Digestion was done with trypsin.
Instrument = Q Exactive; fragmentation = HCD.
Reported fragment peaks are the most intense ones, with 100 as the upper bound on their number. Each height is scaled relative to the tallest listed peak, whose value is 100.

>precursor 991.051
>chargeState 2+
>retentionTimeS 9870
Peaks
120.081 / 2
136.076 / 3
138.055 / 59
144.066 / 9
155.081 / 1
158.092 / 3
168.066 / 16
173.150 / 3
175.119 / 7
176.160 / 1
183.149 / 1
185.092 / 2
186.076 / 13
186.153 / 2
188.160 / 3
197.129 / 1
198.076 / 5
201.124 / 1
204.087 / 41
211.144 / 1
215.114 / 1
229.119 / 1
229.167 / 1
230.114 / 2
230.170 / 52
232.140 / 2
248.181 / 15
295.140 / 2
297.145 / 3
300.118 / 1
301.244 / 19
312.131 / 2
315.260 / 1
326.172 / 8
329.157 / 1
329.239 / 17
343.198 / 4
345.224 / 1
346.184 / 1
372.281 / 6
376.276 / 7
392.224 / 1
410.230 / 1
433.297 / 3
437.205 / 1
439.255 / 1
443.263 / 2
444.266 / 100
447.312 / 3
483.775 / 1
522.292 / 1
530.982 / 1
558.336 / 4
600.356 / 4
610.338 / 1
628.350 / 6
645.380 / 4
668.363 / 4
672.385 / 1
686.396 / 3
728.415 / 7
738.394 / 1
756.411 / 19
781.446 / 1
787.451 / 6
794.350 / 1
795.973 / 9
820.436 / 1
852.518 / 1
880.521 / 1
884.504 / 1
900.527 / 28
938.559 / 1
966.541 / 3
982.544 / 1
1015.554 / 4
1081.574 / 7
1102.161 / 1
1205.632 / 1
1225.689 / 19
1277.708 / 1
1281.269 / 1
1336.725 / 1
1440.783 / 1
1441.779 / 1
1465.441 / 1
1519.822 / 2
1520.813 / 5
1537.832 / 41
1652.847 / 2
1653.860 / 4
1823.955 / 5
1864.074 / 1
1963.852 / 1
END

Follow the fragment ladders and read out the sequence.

The precursor is at m/z 991.051, its charge is 2+, and its neutral mass is 1980.087 Da.

Reading the y ions from the C-terminus, with water plus a proton (19.018) as the start:
y1 175.119: +156.101 = R
y2 232.140: +57.021 = G
y3 346.184: +114.044 = N
y5 558.336: +212.152 = possibly L/I + V
y6 686.396: +128.060 = Q
y8 900.527: +214.131 = possibly L/I + T
y9 1015.554: +115.027 = D
y11 1225.689: +210.135 = possibly L/I + P
y13 1440.783: +215.094 = possibly N + T, or Q + S
y14 1537.832: +97.049 = P
y15 1652.847: +115.015 = D
What remains between the final y ion and the whole peptide (MH+)? 328.25 = V with the terminal +229.16

b series, N-terminal end first, starting from the mass of a proton (1.007):
b1 329.239: +328.232 = V with the terminal +229.16
b2 444.266: +115.027 = D
b4 628.350: +184.084 = possibly P + S
b5 756.411: +128.061 = Q
b7 966.541: +210.130 = possibly L/I + P
b8 1081.574: +115.033 = D

Joining the ladders at b 628.350 and y 1440.783: 87.03 = S

Partial sequence: (+229.16)-VDPSQ(210.130 Da)D(214.131 Da)Q(212.152 Da)NGR.

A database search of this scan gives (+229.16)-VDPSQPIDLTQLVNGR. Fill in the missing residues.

PI weighs 210.137, for the gap of 210.130.
LT weighs 214.132, for the gap of 214.131.
LV weighs 212.152, for the gap of 212.152.
Its calculated mass is 1980.084 Da, and the precursor gives 1980.087.

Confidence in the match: 0.99
Peak identities:
444.266,b2
230.170,cleaved tag
1537.832,y14
900.527,y8
1225.689,y11
756.411,b5
301.244,a1
329.239,b1
326.172,PID internal
175.119,y1
1081.574,b8
728.415,a5
628.350,b4
1520.813,y14-17
1015.554,y9
668.363,PIDLTQ internal
600.356,a4
558.336,y5
343.198,LTQ internal
1653.860,y15 M+1
158.092,y1-17
966.541,b7
686.396,y6
1652.847,y15
185.092,PS internal
1519.822,b12-17
232.140,y2
230.114,TQ internal
211.144,PI internal
346.184,y3
1336.725,y12-17
1441.779,y13 M+1
738.394,b5-18
982.544,precursor-17^2
229.119,ID internal
1440.783,y13
183.149,PI-28 internal
201.124,ID-28 internal
439.255,PIDL internal
610.338,b4-18
215.114,y2-17
329.157,y3-17
300.118,DPS internal